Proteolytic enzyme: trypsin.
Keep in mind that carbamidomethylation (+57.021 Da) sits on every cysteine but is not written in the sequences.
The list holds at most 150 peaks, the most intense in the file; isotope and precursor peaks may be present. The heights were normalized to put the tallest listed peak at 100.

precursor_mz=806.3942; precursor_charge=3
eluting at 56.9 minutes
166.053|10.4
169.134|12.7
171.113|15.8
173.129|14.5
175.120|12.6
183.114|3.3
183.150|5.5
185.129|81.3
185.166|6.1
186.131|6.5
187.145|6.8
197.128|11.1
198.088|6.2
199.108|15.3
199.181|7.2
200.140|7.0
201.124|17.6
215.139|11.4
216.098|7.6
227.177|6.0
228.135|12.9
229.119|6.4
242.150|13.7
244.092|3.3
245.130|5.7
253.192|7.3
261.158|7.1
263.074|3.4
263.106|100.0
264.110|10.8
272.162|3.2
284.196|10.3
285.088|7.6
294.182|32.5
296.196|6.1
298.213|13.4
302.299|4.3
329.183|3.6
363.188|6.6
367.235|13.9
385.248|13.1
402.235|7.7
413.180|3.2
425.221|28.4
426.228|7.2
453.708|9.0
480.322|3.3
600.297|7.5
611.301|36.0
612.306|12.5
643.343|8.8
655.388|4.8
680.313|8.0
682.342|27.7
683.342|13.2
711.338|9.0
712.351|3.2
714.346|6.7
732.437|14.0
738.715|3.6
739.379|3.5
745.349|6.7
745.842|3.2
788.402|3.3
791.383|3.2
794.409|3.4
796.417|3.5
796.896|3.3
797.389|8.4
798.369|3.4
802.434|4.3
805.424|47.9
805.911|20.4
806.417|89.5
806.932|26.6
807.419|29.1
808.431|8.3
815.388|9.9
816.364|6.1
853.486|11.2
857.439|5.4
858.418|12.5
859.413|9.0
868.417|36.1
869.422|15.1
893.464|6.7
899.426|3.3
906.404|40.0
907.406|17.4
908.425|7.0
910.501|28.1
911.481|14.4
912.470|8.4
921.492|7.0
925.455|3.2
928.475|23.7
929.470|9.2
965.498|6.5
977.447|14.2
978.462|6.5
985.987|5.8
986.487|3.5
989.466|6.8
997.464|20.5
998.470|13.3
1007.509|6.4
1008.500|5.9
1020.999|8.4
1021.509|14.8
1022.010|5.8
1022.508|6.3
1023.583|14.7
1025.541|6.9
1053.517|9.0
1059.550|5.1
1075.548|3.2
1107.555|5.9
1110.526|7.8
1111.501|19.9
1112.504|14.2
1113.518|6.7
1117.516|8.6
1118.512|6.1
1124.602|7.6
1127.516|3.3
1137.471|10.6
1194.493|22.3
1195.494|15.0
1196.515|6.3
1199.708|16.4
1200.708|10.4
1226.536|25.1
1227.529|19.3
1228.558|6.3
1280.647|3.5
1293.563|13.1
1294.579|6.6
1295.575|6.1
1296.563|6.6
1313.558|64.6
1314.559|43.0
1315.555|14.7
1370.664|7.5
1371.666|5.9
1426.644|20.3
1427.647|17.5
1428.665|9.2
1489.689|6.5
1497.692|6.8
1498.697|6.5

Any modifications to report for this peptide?
No modification to report.

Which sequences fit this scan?
DSGLNISQLPVVGCAPEWMSEK
ID confidence: 90%

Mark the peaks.
y3 at 363.188 | y5 at 680.313 | y7 at 906.404 | y7(2+) at 453.708 | y8 at 977.447 | y9 at 1137.471 | y10 at 1194.493 | y11 at 1293.563 | y13 at 1489.689 | y13(2+) at 745.349 | b6 at 600.297 | b8 at 815.388 | b9 at 928.475 | b10 at 1025.541 | b11 at 1124.602 | b8-H2O at 797.389 | b8-NH3 at 798.369 | b10-H2O at 1007.509 | b10-NH3 at 1008.500 | b11-NH3 at 1107.555 | y7 13C at 907.406 | b9 13C at 929.470 | y10 13C at 1195.494

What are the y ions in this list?
y3, y5, y7, y8, y9, y10, y11 and y13.

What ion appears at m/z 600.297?
At m/z 600.297: b6, corresponding to the first 6 residues (DSGLNI), charge 1+.